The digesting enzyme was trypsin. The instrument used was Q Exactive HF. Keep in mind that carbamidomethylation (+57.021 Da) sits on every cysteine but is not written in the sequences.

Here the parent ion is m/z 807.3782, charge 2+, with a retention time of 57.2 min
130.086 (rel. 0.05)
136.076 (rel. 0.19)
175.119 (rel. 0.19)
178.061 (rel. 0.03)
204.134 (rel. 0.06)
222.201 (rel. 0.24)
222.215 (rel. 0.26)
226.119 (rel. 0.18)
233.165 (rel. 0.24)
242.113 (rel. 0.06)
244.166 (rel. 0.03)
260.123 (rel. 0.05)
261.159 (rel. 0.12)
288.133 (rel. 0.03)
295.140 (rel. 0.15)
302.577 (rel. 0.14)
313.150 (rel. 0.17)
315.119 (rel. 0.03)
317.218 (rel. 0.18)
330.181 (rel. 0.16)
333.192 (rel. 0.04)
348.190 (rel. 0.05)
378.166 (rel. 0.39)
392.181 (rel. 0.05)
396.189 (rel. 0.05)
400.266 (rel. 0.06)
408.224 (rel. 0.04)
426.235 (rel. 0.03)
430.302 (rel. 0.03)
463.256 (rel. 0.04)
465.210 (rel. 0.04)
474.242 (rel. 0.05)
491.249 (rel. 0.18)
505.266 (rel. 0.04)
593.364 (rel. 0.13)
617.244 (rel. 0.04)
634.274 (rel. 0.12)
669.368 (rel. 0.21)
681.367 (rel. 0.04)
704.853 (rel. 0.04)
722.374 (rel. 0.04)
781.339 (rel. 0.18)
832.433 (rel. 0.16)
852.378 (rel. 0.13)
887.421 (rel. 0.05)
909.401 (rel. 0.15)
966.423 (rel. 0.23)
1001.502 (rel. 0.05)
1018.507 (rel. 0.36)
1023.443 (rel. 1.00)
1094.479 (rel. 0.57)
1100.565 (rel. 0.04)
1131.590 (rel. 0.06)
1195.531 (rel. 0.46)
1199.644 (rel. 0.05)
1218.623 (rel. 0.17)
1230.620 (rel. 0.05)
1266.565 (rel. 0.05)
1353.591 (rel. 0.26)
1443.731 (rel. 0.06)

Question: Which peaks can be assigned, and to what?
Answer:
175.119	y1
474.242	y4
634.274	y5
781.339	y6
852.378	y7
909.401	y8
966.423	y9
1023.443	y10
1094.479	y11
1195.531	y12
1266.565	y13
1353.591	y14
261.159	b2
348.190	b3
617.244	y5-NH3
330.181	b3-H2O
233.165	a2
242.113	int SAT-H2O
260.123	int SAT

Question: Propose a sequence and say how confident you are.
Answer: LFSATAGGGAFCNGQR (99%)